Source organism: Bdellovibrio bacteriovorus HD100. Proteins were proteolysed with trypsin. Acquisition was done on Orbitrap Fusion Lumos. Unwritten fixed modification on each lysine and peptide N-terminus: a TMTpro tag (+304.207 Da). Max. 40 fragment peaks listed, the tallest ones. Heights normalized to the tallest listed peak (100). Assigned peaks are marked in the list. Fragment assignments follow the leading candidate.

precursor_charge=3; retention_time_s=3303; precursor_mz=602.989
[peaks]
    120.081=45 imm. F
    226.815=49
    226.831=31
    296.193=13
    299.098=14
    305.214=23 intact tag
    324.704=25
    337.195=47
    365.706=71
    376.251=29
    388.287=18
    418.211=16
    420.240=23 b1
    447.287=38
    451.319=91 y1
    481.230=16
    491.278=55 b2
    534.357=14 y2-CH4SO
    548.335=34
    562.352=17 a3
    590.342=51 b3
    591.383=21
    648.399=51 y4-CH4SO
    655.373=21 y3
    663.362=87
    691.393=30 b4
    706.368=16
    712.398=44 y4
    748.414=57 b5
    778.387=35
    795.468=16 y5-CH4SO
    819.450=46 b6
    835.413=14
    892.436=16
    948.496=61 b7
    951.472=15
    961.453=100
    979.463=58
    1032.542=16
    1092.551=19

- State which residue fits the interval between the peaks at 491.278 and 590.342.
  Gap 99.064: valine (V), residue mass 99.068.

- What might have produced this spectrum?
  DAVTGAEFGGM(ox)K [high, 99%]

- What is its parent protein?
  Phosphoribosyltransferase domain-containing protein (Bd3218, Q6MIE3), residues 135 to 146.

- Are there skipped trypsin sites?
  It has none.

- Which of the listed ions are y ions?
  y1, y3 and y4.

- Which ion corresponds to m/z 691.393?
  The signal at m/z 691.393 is annotated b4: the first 4 residues (DAVT), charge 1+.